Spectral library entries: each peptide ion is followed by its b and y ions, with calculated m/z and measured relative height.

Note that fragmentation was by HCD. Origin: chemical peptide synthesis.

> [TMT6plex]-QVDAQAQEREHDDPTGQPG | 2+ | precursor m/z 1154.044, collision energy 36
173.092 60 y2
358.229 230 b1
457.297 90 b2
556.273 70 y6
572.324 420 b3
628.333 30 b9++
643.361 40 b4
671.299 20 y7
692.855 20 b10++
761.384 50 b11++
771.420 90 b5
818.897 300 b12++
842.457 40 b6
868.385 90 y16++
876.411 999 b13++
923.385 20 y9
970.516 40 b7
975.461 30 b15++
1003.972 80 b16++
1068.001 260 b17++
1099.558 40 b8
1208.529 40 y11
1255.659 10 b9
1337.572 20 y12
1384.702 20 b10
1536.667 20 y14
1636.788 20 b12
1735.763 40 y16
1751.815 40 b13

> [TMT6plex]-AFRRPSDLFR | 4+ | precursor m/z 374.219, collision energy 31
161.597 10 y2++
175.119 350 y1
218.139 30 y3++
254.164 80 b4+++
286.515 70 b5+++
301.207 120 b1
302.692 70 b3++
315.526 40 b6+++
322.187 729 y2
353.868 999 b7+++
367.695 30 y6++
380.743 30 b4++
391.563 90 b8+++
398.556 20 y9+++
435.271 539 y3
440.586 80 b9+++
445.746 50 y7++
448.276 40 b2
472.785 50 b6++
530.298 120 b7++
550.298 140 y4
586.841 30 b8++
604.377 20 b3
637.330 90 y5
734.383 90 y6

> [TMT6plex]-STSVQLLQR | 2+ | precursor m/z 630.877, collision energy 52
175.119 769 y1
303.178 100 y2
317.202 280 b1
416.262 60 y3
418.250 280 b2
505.282 999 b3
529.346 30 y4
604.350 430 b4
657.404 20 y5
732.409 280 b5
843.505 10 y7
845.493 10 b6

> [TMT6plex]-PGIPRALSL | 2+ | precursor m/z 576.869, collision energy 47
132.102 100 y1
219.134 180 y2
280.182 100 y5++
327.223 10 b1
375.745 210 b5++
384.244 500 b2
385.250 110 y7++
403.255 40 y4
411.263 40 b6++
467.805 40 b7++
497.328 999 b3
511.321 20 b8++
559.356 20 y5
594.381 40 b4
656.409 250 y6
750.482 20 b5
821.519 20 b6
826.515 60 y8

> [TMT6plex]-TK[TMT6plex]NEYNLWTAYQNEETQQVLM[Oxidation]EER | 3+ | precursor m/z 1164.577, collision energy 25
175.119 125 y1
304.162 150 y2
433.204 325 y3
580.240 375 y4
604.837 150 b6++
661.379 624 b7++
693.324 699 y5
754.419 824 b8++
792.392 325 y6
804.943 974 b9++
825.375 100 y13++
840.461 999 b10++
906.907 125 y14++
920.451 300 y7
921.993 974 b11++
942.426 50 y15++
986.022 999 b12++
992.949 75 y16++
1043.044 450 b13++
1048.509 250 y8
1085.989 175 y17++
1107.565 649 b14++
1149.557 475 y9
1172.087 624 b15++
1208.668 75 b6
1222.610 275 b16++
1278.599 350 y10
1286.640 325 b17++
1321.752 200 b7
1350.669 450 b18++
1400.203 500 b19++
1407.642 225 y11
1456.745 300 b20++
1507.831 100 b8
1521.685 350 y12
1530.263 125 b21++
1594.784 100 b22++
1649.744 175 y13
1659.305 75 b23++
1679.916 75 b10
1812.807 100 y14
1842.979 75 b11

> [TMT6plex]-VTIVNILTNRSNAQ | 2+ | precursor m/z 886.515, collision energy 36
147.076 250 y1
218.114 110 y2
329.239 999 b1
430.286 959 b2
543.370 729 b3
642.439 460 b4
677.424 110 b10++
689.333 150 y6
756.482 549 b5
777.962 240 b12++
790.380 160 y7
813.480 360 b13++
869.566 360 b6
903.464 310 y8
982.650 300 b7
1016.548 160 y9
1130.591 529 y10
1229.660 500 y11
1342.744 250 y12
1443.791 719 y13

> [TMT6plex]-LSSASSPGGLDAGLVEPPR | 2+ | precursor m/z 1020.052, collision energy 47
175.119 729 y1
272.172 210 y2
343.254 470 b1
369.224 999 y3
430.286 330 b2
498.267 20 y4
517.318 290 b3
588.355 200 b4
597.336 20 y5
675.387 180 b5
710.420 10 y6
762.419 140 b6
767.441 20 y7
838.478 160 y8
916.494 20 b8
953.505 10 y9
973.515 40 b9
1201.626 20 b11
1277.685 20 y13
1329.685 10 b13

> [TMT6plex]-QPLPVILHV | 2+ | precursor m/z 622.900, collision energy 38
255.145 999 y2
358.229 410 b1
368.229 160 y3
455.282 60 b2
481.313 40 y4
564.361 20 b8++
568.366 480 b3
665.418 30 b4
677.434 20 y6
764.487 649 b5
877.571 490 b6
887.571 20 y8
990.655 260 b7